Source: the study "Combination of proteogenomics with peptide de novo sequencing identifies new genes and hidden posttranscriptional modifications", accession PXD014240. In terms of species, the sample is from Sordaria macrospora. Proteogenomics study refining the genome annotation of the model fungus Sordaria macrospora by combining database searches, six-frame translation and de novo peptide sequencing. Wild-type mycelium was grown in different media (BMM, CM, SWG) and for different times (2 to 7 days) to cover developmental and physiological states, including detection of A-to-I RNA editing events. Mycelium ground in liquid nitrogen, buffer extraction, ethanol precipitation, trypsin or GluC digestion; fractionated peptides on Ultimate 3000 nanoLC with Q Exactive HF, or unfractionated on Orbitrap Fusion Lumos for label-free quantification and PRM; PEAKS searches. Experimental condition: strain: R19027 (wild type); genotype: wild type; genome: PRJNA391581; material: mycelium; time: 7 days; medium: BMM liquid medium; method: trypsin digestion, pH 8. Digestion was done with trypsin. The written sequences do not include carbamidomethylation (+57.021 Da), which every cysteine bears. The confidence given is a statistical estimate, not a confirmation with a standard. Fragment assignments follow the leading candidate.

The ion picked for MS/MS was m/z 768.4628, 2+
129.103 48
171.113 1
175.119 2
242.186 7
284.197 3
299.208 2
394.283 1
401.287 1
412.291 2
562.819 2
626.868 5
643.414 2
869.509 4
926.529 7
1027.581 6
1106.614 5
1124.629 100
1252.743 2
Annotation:
1124.629	y10
242.186	int LK
926.529	y8
1027.581	y9
1106.614	y10-18
626.868	y11^2
869.509	y7
284.197	b3
175.119	y1
299.208	int GLK
562.819	y10^2
412.291	b4
643.414	y5
171.113	b2
401.287	y3
394.283	b4-18
Sequences that fit:
1) LGLKPTGPELELIR, probability 0.99
Mods: none
Calculated monoisotopic mass: 1534.9083 Da
Error: +1.8 ppm
Share of listed intensity explained: 75%
Protein match: Phosphotransferase (SMACR_05818, A0A8S8ZJH6)
Location: 399-412
Measured neutral mass: 1534.911 Da
Order not fixed by the main ion series: L1-G2, P8-E9, L10-E11